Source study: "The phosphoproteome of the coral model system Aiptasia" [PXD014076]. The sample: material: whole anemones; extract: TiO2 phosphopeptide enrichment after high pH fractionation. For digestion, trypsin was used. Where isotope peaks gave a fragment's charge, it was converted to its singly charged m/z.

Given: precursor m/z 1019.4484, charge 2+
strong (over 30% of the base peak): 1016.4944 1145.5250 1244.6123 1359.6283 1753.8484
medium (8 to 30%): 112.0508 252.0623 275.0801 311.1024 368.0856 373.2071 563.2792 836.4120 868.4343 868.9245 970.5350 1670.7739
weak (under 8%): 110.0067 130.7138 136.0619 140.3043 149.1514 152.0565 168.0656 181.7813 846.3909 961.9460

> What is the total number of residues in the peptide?
18 amino acid residues.

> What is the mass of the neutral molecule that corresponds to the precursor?
2036.882 Da; that is (m/z − 1.00728) times 2.

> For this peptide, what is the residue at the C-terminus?
Lysine, written K.

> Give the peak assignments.
y3 +PEK at 373.2071, y7 at 846.3909, y9 +GL at 1016.4944, y10 +E at 1145.5250, y11 +V at 1244.6123, y12 +D at 1359.6283, y17++ at 961.9460, b3 +DAT[+79.9663] at 368.0856, y16-H3PO4 at 1753.8484

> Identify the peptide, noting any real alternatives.
1. DAT[+79.9663]PTIDVEGLENETPEK, probability 0.99

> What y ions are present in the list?
y3, y7, y9, y10, y11, y12 and y17.

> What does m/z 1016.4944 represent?
That peak, m/z 1016.4944, is y9: the last 9 residues (GLENETPEK), charge 1+.